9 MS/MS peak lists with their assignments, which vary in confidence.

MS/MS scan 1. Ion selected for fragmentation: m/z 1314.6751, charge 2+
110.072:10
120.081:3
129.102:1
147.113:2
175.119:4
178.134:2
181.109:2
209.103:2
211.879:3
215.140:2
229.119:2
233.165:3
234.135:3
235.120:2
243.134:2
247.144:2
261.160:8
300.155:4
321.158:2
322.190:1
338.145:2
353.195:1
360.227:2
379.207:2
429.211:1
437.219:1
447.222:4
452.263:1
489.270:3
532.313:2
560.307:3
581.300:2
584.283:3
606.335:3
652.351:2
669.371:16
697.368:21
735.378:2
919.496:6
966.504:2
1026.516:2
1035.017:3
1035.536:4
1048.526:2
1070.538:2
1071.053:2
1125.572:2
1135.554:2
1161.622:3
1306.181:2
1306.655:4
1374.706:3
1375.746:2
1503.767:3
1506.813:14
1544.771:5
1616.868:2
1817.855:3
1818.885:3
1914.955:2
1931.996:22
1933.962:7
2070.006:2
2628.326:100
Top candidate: IFVEAHPW[Dioxidation]IENVLEAIENLGFR (0.90)
Molecular formula: C122H182N30O35; Monoisotopic mass: 2627.3384 Da; Precursor mass error: -1.0 ppm; Explained intensity: 74%; Bond coverage: 15 of 21; Residues whose order the peaks leave open: I1-F2, P7-W8, E10-V12, A15-I16, N18-L19
Matched peaks: imm. H at 110.072, imm. F at 120.081, y1 at 175.119, a2 at 233.165, b2 at 261.160, VEA internal at 300.155, y2 at 322.190, EAH internal at 338.145, b3 at 360.227, y3 at 379.207, PW[Dioxidation]I internal at 429.211, FVEA internal at 447.222, b4 at 489.270, a5 at 532.313, b5 at 560.307, y5 at 606.335, a6 at 669.371, b6 at 697.368, y6 at 735.378, y8 at 919.496, y16++ at 966.504, y17-NH3++ at 1026.516, y17++ at 1035.017, y9 at 1048.526, y18++ at 1070.538, b9 at 1125.572, y10 at 1161.622, parent-NH3++ at 1306.181, y13 at 1503.767, y14 at 1616.868, y16-NH3 at 1914.955, y16 at 1931.996, parent at 2628.326

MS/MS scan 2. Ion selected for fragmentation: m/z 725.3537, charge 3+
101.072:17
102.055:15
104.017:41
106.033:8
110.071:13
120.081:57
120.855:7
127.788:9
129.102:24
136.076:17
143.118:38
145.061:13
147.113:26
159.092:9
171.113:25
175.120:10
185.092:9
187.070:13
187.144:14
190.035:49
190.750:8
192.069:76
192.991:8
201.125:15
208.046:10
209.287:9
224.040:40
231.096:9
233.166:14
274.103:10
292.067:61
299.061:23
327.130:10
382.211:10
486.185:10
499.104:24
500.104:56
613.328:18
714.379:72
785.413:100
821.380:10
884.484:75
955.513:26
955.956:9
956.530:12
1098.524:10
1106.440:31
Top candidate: SGETEDSTIADIAVATN[Ammonia-loss]AGQIK (0.30); else SGETEDSTIADIAVATNAGQ[Ammonia-loss]IK (0.10)
Matched peaks for the leading candidate: imm. Q at 101.072, imm. E at 102.055, y1-H2O at 129.102, b2 at 145.061, y1 at 147.113, b3 at 274.103, TN[Ammonia-loss]AG internal at 327.130, b5-H2O at 486.185, y6 at 613.328, y7 at 714.379, y8 at 785.413, y9 at 884.484, y10 at 955.513, b11 at 1106.440

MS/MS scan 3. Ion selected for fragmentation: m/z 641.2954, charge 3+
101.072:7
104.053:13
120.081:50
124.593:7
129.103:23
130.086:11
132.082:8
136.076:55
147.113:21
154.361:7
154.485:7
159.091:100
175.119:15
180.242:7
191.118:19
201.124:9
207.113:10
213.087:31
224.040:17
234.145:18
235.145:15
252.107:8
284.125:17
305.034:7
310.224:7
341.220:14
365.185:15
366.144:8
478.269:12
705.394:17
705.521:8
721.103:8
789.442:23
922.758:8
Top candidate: AFM[Oxidation]YSMPDAWNLLMSK isolated at M+1 (0.70); else AFMYSM[Oxidation]PDAWNLLMSK isolated at M+1 (0.15)
Matched peaks for the leading candidate: imm. M at 104.053, imm. F at 120.081, y1-H2O at 129.103, y1-NH3 at 130.086, imm. Y at 136.076, y1 at 147.113, imm. W at 159.091, a2 at 191.118, PD internal at 213.087, y2 at 234.145, PDA internal at 284.125, NLL internal at 341.220, y3 at 365.185, b3 at 366.144, y4 at 478.269, y6 at 705.394

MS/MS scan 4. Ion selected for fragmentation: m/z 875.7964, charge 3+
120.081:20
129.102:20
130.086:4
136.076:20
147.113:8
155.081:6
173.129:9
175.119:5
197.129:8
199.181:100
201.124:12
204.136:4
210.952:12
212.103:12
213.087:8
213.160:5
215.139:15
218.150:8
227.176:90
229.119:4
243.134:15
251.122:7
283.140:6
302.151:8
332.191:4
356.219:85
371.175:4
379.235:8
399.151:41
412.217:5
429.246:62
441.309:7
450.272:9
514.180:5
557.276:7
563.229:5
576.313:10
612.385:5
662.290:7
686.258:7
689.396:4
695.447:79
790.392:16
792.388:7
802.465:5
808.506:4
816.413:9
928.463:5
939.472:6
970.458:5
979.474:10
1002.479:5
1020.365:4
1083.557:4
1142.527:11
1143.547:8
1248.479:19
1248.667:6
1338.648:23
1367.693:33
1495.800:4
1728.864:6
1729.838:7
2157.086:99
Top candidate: LIEIPGFSC[+71.0371]VKPE[+14.0157]GAFYLFPNAK (0.35)
Matched peaks: imm. F at 120.081, y1-H2O at 129.102, y1-NH3 at 130.086, imm. Y at 136.076, y1 at 147.113, PG internal at 155.081, a2 at 199.181, y2-NH3 at 201.124, PN internal at 212.103, IE-CO internal at 215.139, y2 at 218.150, b2 at 227.176, IE internal at 243.134, PNA internal at 283.140, PGF internal at 302.151, y3 at 332.191, b3 at 356.219, y4-NH3 at 412.217, y4 at 429.246, PGFSC[+71.0371] internal at 563.229, y5 at 576.313, y6 at 689.396, y16++ at 928.463, y12 at 1367.693, y13 at 1495.800, y19 at 2157.086

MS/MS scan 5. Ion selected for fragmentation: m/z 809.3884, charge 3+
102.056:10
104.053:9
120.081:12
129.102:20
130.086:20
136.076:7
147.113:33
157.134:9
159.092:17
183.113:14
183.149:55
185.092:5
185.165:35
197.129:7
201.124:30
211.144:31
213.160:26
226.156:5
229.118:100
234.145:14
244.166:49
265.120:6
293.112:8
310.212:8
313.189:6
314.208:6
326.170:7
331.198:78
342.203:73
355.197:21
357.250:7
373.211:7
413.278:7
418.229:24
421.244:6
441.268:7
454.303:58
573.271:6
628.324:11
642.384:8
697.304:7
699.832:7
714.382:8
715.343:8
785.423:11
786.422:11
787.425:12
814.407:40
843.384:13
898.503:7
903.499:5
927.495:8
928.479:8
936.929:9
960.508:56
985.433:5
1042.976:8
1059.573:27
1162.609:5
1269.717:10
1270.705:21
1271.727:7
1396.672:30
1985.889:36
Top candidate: IDIVNWSSDPVEFVANALSPSK, carrying a calcium ion in place of two protons (+37.947 Da) at an undetermined site (0.40)
Matched peaks: imm. F at 120.081, y1-H2O at 129.102, y1-NH3 at 130.086, y1 at 147.113, imm. W at 159.092, SP internal at 185.092, IV-CO internal at 185.165, PV internal at 197.129, a2 at 201.124, IV internal at 213.160, b2 at 229.118, y2 at 234.145, y3-H2O at 313.189, a3 at 314.208, y3 at 331.198, b3 at 342.203, a4 at 413.278, y4 at 418.229, b4 at 441.268, y8 at 787.425, y16++ at 843.384, y19++ at 1042.976, y13 at 1396.672, y18 at 1985.889

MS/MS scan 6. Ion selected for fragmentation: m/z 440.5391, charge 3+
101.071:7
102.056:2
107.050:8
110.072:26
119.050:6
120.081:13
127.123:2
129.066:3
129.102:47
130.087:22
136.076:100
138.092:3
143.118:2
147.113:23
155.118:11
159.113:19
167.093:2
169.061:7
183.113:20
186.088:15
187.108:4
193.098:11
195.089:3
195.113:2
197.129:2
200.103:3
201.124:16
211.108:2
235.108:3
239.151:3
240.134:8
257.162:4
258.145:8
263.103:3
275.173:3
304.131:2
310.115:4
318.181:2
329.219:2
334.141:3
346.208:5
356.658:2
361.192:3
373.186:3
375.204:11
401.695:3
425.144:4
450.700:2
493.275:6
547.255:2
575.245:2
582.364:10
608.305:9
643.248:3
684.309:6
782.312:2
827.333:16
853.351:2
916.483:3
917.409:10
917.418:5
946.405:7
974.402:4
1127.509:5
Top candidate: GYT[Dehydrated]VDGHDFAQK (0.80)
Matched peaks: imm. Q at 101.071, imm. H at 110.072, imm. F at 120.081, y1-H2O at 129.102, y1-NH3 at 130.087, imm. Y at 136.076, y1 at 147.113, T[Dehydrated]V-CO internal at 155.118, GH-CO internal at 167.093, T[Dehydrated]V internal at 183.113, a2 at 193.098, GH internal at 195.089, AQ internal at 200.103, DF-CO internal at 235.108, y2-H2O at 257.162, y2-NH3 at 258.145, DF internal at 263.103, y2 at 275.173, b3 at 304.131, DGH internal at 310.115, DFA internal at 334.141, y3 at 346.208, b7++ at 356.658, y6++ at 373.186, y7++ at 401.695, DGHD internal at 425.144, y8-NH3++ at 450.700, y4 at 493.275, a6 at 547.255, b6 at 575.245, y5 at 608.305, b8 at 827.333, y8 at 917.409, a9 at 946.405, b9 at 974.402

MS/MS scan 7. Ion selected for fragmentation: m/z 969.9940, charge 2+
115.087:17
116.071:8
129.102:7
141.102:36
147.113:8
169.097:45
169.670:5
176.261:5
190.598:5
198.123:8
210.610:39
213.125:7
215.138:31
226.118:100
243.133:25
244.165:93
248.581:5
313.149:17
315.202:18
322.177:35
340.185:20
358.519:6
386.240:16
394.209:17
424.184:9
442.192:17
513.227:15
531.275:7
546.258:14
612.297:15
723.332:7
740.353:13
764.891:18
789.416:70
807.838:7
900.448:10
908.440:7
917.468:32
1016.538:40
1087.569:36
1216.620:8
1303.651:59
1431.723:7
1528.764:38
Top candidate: ELPAPQSEAVQPE[Methyl]YAAPK (0.85)
Molecular formula: C87H135N21O29; Monoisotopic mass: 1937.9735 Da; Precursor mass error: -0.0 ppm; Explained intensity: 85%; Bond coverage: 14 of 17; Residues whose order the peaks leave open: E1-L2, P12-Y14
Matched peaks: y1-H2O at 129.102, PA-CO internal at 141.102, y1 at 147.113, PA internal at 169.097, PQ-CO internal at 198.123, a2 at 215.138, PQ internal at 226.118, b2 at 243.133, y2 at 244.165, PQS internal at 313.149, y3 at 315.202, b3-H2O at 322.177, b3 at 340.185, y4 at 386.240, PAPQ internal at 394.209, PQSE internal at 442.192, PQSEA internal at 513.227, PE[Methyl]YAA internal at 546.258, PQSEAV internal at 612.297, y14++ at 764.891, y7 at 789.416, y8-NH3 at 900.448, y8 at 917.468, y9 at 1016.538, y10 at 1087.569, y11 at 1216.620, y12 at 1303.651, y13 at 1431.723, y14 at 1528.764

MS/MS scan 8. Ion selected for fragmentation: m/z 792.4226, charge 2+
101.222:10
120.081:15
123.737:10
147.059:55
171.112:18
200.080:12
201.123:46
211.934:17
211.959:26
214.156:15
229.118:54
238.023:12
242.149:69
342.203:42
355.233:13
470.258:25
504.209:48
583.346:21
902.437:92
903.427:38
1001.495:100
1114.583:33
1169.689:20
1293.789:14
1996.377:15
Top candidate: no confident match

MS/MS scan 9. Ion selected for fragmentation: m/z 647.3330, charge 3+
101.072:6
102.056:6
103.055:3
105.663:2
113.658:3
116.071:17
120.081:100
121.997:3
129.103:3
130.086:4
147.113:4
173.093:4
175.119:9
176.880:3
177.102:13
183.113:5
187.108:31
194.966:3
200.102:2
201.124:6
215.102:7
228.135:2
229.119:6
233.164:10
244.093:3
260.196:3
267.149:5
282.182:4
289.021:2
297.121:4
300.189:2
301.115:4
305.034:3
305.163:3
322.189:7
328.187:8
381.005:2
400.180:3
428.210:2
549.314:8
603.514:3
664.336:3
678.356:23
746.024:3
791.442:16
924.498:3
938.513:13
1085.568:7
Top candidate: not identified

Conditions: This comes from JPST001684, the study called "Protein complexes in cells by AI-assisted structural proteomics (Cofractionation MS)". Sample source (organism): Bacillus subtilis subsp. subtilis str. 168. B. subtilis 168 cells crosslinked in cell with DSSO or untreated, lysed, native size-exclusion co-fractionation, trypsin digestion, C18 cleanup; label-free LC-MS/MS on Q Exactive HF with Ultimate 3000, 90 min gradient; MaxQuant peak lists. The sample was digested using trypsin.